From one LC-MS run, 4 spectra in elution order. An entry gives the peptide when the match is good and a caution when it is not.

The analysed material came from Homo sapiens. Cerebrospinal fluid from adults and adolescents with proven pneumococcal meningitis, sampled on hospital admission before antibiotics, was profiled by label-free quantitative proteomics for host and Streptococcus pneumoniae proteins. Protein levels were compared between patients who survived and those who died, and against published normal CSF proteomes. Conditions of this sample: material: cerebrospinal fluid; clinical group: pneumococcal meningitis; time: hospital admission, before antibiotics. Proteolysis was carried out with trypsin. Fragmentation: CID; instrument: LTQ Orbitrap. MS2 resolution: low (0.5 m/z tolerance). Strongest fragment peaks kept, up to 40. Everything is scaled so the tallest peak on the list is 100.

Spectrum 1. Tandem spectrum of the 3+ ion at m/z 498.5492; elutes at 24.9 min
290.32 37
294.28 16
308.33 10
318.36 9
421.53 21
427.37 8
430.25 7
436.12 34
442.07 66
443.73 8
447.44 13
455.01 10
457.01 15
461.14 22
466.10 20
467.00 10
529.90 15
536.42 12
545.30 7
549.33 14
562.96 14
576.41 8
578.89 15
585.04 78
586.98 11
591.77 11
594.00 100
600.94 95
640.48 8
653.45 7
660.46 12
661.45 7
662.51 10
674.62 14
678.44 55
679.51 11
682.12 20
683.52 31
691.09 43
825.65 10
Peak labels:
294.28  y(2)
545.30  y(9)^2+
594.00  y(10)^2+
662.51  y(11)^2+
442.07  y(11)^3+
691.09  y(12)^2+
461.14  y(12)^3+
308.33  b(3)
443.73  b(8)^2+
600.94  b(11)^2+
674.62  b(12)^2+
653.45  y(11)-H2O^2+
591.77  b(11)-H2O^2+
536.42  b(10)^2+ or y(9)-H2O^2+
Peptide call: LGHPDTLNQGEFK, carrying a calcium ion in place of two protons (+37.947 Da) at an undetermined site
Certainty: highly likely
Other possibilities: nothing close

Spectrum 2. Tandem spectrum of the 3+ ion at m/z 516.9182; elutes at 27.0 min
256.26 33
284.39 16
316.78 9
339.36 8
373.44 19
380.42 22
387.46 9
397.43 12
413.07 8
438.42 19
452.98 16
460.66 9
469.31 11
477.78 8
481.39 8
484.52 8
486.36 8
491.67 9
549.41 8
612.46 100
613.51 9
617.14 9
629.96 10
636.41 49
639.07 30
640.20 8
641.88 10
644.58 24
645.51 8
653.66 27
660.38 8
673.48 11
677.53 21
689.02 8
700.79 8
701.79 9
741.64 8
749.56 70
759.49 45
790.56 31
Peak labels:
438.42  y(4)
612.46  y(6)
759.49  y(7)
380.42  y(7)^2+
639.07  y(11)^2+
549.41  b(4)
677.53  b(5)
339.36  b(5)^2+
790.56  b(6)
673.48  b(11)^2+
741.64  y(7)-H2O
256.26  b(2)-NH3
660.38  b(5)-NH3
469.31  b(7)^2+ or y(12)^3+
613.51  y(6) isotope
Peptide call: (+57.02)-SKEFQLFSSPHGK
Certainty: about even
Other possibilities: SK(+57.02)EFQLFSSPHGK, less likely
The peaks do not settle the modification site.

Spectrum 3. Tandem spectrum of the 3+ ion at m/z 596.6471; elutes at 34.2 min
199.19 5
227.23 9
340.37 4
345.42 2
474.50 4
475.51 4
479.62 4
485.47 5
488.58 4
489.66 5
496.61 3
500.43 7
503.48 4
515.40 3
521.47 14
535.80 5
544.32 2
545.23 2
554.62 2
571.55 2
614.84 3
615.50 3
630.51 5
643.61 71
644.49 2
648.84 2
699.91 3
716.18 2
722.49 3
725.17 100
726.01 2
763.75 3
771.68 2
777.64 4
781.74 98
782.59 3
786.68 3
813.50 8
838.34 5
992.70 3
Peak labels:
643.61  y(12)^2+
725.17  y(13)^2+
781.74  y(14)^2+
521.47  y(14)^3+
838.34  y(15)^2+
227.23  b(2)
340.37  b(3)
503.48  b(4)
474.50  b(8)^2+
485.47  b(4)-H2O
199.19  a(2)
Peptide call: LLIYD(+57.02)ASNRATGIPAR
Certainty: about even
Other possibilities: nothing close

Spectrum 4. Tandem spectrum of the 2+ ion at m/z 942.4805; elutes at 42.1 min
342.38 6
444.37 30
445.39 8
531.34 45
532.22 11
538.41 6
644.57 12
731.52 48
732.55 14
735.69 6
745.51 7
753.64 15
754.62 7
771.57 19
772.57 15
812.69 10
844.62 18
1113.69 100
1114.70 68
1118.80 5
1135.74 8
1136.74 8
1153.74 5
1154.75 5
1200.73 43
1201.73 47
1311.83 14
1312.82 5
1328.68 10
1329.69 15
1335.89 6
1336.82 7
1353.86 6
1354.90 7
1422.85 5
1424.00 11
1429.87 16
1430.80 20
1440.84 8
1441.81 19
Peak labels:
771.57  y(7)
1353.86  y(11)
1440.84  y(12)
444.37  b(5)
531.34  b(6)
772.57  b(8)
1113.69  b(10)
1200.73  b(11)
342.38  y(3)-NH3
1335.89  y(11)-H2O
1336.82  y(11)-NH3
1422.85  y(12)-H2O
445.39  b(5) isotope
532.22  b(6) isotope
1114.70  b(10) isotope
Peptide call: GVTSVSQIFH(+57.02)SPDLAIR
Certainty: about even
Other possibilities: nothing close